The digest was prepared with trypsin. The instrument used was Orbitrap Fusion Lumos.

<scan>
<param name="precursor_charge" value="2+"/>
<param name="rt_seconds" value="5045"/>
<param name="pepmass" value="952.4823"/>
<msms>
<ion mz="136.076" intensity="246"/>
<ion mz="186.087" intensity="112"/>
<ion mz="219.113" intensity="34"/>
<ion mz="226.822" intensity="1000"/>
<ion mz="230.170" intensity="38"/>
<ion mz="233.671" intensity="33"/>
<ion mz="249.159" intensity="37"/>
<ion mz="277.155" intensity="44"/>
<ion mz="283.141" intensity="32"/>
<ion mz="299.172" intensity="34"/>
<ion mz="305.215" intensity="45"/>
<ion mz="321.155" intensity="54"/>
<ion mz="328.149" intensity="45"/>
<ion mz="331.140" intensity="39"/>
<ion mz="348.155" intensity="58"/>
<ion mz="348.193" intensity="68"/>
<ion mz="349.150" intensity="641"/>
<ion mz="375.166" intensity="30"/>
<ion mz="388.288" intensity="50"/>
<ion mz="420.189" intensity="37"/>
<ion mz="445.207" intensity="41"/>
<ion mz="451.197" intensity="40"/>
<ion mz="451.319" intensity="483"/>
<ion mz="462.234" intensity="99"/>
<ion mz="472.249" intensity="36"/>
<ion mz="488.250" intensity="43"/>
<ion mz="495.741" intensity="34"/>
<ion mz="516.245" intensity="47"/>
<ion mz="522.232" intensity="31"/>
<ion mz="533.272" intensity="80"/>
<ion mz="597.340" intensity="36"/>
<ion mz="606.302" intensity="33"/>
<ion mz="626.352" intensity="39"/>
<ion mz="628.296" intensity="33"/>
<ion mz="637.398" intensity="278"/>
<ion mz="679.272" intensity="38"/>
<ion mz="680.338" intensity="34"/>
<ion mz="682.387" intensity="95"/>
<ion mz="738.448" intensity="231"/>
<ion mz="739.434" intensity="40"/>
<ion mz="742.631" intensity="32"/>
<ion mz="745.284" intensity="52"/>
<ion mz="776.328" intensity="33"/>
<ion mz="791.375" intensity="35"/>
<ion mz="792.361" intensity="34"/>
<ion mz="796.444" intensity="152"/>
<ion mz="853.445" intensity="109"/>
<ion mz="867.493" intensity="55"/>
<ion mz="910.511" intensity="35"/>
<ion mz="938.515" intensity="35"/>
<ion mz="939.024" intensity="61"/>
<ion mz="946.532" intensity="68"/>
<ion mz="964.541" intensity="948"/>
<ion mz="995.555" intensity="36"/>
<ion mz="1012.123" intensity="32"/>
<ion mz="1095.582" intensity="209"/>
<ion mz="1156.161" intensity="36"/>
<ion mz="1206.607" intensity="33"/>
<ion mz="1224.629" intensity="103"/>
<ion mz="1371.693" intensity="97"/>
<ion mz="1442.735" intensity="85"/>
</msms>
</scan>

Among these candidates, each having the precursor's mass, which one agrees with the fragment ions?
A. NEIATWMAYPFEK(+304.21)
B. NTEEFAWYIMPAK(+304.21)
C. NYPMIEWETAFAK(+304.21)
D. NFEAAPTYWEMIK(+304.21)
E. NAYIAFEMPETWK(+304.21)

Answer E: NAYIAFEMPETWK(+304.21). Matched ions (b and y): 1 for A, 1 for B, 2 for C, 1 for D and 14 for E.

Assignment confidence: 99%
Peak labels:
imm(Y): 136.076
b2: 186.087
int. AF: 219.113
int. YI-CO: 249.159
int. YI: 277.155
tag ion: 305.215
a3: 321.155
int. PET: 328.149
b3-H2O: 331.140
int. AFE: 348.155
int. AYI: 348.193
b3: 349.150
b4-NH3: 445.207
y1: 451.319
b4: 462.234
b5-NH3: 516.245
b5: 533.272
y2: 637.398
b6: 680.338
y3: 738.448
b7-H2O: 791.375
b7-NH3: 792.361
y4: 867.493
y5-H2O: 946.532
y5: 964.541
y6: 1095.582
y7-H2O: 1206.607
y7: 1224.629
y8: 1371.693
y9: 1442.735